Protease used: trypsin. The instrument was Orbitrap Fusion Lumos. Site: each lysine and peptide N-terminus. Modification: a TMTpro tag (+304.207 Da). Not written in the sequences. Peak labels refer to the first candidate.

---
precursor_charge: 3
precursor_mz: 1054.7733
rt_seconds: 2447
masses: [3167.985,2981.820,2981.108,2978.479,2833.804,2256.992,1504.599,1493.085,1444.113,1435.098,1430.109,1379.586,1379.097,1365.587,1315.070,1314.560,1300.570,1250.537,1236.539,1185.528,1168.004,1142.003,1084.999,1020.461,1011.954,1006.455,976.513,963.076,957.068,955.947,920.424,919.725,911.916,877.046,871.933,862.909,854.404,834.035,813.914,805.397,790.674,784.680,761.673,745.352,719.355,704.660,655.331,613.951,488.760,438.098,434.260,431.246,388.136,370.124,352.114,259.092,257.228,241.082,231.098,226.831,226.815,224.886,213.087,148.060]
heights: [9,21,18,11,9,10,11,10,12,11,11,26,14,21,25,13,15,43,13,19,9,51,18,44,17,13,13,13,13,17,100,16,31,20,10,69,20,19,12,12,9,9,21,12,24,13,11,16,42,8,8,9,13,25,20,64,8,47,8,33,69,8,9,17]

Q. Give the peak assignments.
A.
| m/z | ion |
|---|---|
| 148.060 | y(1) |
| 213.087 | internal-ET-H2O |
| 231.098 | internal-ET |
| 259.092 | y(2)-H2O |
| 388.136 | y(3)-H2O |
| 431.246 | b(4) 2+ |
| 434.260 | b(1) |
| 488.760 | b(5) 2+ |
| 719.355 | b(9) 2+ |
| 805.397 | b(11) 2+ |
| 854.404 | b(12)-NH3 2+ |
| 862.909 | b(12) 2+ |
| 911.916 | b(13)-NH3 2+ |
| 920.424 | b(13) 2+ |
| 955.947 | b(14) 2+ |
| 976.513 | b(5) |
| 1011.954 | b(15)-NH3 2+ |
| 1020.461 | b(15) 2+ |
| 1142.003 | b(18) 2+ |
| 1185.528 | b(19) 2+ |
| 1314.560 | b(21) 2+ |
| 1315.070 | b(21) 2+ 13C |
| 1379.097 | b(22) 2+ |
| 1435.098 | b(23)-NH3 2+ |

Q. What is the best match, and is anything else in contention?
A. ERRDDFANETADDAEAGDSEEEEEE, 99%

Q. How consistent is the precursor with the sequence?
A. The calculated m/z equals 1054.7736; accordingly, the error equals -0.3 ppm.

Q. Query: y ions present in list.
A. y1.

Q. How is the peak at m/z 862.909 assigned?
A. It is b(12) 2+ at m/z 862.909: the first 12 residues (ERRDDFANETAD), charge 2+.

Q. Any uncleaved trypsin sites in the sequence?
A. 2; cleavage was missed after R2 and R3.